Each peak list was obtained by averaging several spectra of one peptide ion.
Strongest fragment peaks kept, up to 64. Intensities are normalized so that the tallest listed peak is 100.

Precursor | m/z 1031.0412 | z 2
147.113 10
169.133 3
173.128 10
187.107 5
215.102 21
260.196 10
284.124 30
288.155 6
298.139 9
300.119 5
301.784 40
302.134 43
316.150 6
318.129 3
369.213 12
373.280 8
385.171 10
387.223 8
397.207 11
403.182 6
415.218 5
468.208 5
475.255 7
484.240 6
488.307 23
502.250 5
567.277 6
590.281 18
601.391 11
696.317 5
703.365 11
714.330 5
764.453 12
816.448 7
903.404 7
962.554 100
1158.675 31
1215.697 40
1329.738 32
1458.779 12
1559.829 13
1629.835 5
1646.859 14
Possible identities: {"VDSLSTENGPVPTYIDLLK": "99%"}
PTMs: none
Matched intensity: 85%
Annotated peaks:
147.113: y1+
260.196: y2+
373.280: y3+
488.307: y4+
601.391: y5+
764.453: y6+
962.554: y8+
1158.675: y10+
1215.697: y11+
1329.738: y12+
1458.779: y13+
1559.829: y14+
1646.859: y15+
215.102: b2+
302.134: b3+
415.218: b4+
502.250: b5+
903.404: b9+
1629.835: y15-NH3+
284.124: b3-H2O+
397.207: b4-H2O+
484.240: b5-H2O+
714.330: b7-H2O+
187.107: a2+
387.223: a4+
288.155: int SLS
298.139: int DSL-H2O
300.119: int STE-H2O
316.150: int DSL
318.129: int STE
403.182: int DSLS
475.255: int PTYI
590.281: int PTYID
703.365: int PTYIDL

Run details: The analysed material came from Escherichia coli. Fragmentation | HCD.